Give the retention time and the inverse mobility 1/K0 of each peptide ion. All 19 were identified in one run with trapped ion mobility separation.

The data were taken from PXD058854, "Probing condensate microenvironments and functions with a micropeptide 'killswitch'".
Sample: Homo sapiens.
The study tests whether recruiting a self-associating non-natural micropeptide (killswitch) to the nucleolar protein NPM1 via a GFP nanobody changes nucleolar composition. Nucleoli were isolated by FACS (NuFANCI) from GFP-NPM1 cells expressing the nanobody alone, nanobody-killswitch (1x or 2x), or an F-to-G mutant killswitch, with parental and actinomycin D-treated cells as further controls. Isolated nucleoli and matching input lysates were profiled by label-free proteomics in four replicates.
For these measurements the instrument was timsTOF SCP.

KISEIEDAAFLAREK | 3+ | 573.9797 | 32.0 min | 0.880
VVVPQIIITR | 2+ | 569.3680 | 42.1 min | 0.892
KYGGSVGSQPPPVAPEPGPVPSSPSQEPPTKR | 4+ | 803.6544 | 26.5 min | 1.058
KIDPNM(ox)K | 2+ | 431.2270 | 10.6 min | 0.780
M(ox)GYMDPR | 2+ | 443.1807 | 15.1 min | 0.807
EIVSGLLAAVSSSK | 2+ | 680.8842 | 46.7 min | 1.046
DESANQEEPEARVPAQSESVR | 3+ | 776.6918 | 19.4 min | 0.900
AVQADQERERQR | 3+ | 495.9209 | 10.5 min | 0.761
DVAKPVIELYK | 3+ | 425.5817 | 33.1 min | 0.799
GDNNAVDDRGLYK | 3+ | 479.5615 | 16.4 min | 0.753
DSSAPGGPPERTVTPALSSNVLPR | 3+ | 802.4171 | 36.3 min | 0.968
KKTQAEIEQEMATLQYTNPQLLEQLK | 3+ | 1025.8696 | 45.6 min | 1.063
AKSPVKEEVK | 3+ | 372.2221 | 11.7 min | 0.722
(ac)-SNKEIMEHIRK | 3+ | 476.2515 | 16.3 min | 0.762
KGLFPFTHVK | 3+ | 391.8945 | 30.4 min | 0.718
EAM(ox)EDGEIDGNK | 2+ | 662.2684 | 15.6 min | 0.939
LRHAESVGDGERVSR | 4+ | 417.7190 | 11.3 min | 0.806
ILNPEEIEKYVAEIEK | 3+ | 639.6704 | 54.9 min | 0.914
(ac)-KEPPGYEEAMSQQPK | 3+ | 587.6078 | 18.8 min | 0.863